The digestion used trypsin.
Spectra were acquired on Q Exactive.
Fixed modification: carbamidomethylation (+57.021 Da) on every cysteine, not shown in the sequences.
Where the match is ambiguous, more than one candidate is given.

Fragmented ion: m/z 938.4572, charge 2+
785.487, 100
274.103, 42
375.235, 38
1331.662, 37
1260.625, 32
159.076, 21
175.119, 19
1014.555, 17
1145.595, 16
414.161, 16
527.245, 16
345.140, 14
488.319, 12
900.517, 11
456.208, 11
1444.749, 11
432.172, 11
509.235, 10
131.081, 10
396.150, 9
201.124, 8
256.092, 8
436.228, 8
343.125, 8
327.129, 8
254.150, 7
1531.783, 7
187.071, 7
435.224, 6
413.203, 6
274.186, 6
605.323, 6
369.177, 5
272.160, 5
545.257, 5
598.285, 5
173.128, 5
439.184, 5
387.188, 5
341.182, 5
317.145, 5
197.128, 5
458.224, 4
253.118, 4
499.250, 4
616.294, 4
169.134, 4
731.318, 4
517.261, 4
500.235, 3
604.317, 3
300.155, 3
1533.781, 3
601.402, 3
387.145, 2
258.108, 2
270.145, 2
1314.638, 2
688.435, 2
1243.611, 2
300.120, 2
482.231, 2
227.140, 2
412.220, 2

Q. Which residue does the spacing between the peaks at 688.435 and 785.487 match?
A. The spacing of 97.052 matches proline (P), whose residue mass is 97.053.

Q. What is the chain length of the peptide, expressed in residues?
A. 18 amino acid residues.

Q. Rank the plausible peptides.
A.
1. SADASLADMNDPSLITVR (99%)

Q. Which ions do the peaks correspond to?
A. 131.081 a2 | 159.076 b2 | 173.128 int SL-CO | 175.119 y1 | 187.071 int AD | 201.124 int SL | 254.150 int ASL-H2O | 256.092 b3-H2O | 258.108 int ADA | 272.160 int ASL | 274.103 b3 | 274.186 y2 | 300.120 int DPS | 300.155 int LAD | 317.145 a4 | 327.129 b4-H2O | 345.140 b4 | 375.235 y3 | 387.188 int DASL | 413.203 int DPSL | 414.161 b5-H2O | 432.172 b5 | 488.319 y4 | 517.261 a6 | 527.245 b6-H2O | 545.257 b6 | 598.285 b7-H2O | 601.402 y5 | 616.294 b7 | 688.435 y6 | 731.318 b8 | 785.487 y7 | 900.517 y8 | 1014.555 y9 | 1145.595 y10 | 1260.625 y11 | 1314.638 y12-NH3 | 1331.662 y12 | 1444.749 y13 | 1531.783 y14

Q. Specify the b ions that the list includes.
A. b2, b3, b4, b5, b6, b7 and b8.